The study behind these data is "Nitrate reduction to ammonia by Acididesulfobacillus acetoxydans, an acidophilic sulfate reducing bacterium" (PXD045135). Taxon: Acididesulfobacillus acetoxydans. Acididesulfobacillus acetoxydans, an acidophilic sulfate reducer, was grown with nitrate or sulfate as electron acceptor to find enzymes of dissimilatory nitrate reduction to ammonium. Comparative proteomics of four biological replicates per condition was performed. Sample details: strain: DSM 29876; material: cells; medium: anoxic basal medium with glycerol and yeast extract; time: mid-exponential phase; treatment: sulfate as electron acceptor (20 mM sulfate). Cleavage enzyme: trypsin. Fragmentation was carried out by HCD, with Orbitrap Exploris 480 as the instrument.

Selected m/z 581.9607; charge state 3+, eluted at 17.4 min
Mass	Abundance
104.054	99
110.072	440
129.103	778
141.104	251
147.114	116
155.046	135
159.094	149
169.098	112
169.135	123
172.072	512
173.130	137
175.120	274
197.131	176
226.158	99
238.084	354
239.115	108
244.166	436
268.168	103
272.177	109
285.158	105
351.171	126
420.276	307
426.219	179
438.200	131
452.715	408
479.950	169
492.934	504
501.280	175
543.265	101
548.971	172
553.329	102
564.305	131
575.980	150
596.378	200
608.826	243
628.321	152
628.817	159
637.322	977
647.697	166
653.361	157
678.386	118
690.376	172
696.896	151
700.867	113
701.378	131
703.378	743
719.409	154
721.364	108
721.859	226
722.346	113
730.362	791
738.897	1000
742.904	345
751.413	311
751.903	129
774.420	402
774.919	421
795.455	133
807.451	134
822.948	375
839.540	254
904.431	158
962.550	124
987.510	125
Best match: GNIWGTQFHPEKSSR
Match confidence: confident
Alternative assignments: none close
Modified residues: none; Theoretical neutral mass: 1742.8489 Da; Precursor error: +6.5 ppm; Share of listed intensity explained: 30%; Backbone bonds with an ion: 7 of 14; Source protein: Imidazole glycerol phosphate synthase subunit HisH (hisH, A0A8S0XZ70); Residues: 173-187; Taxon: Acididesulfobacillus acetoxydans; Residues whose order the peaks leave open: G1-N2, G5-Q7, P10-S14
Interpreted peaks: 110.072 [imm. H], 155.046 [b2-NH3], 159.094 [imm. W], 172.072 [b2], 175.120 [y1], 285.158 [b3], 628.321 [y11-H2O^2+], 628.817 [y11-H2O^2+ isotope], 637.322 [y11^2+], 703.378 [y6], 721.364 [y12-H2O^2+], 730.362 [y12^2+], 904.431 [b8], 987.510 [y8]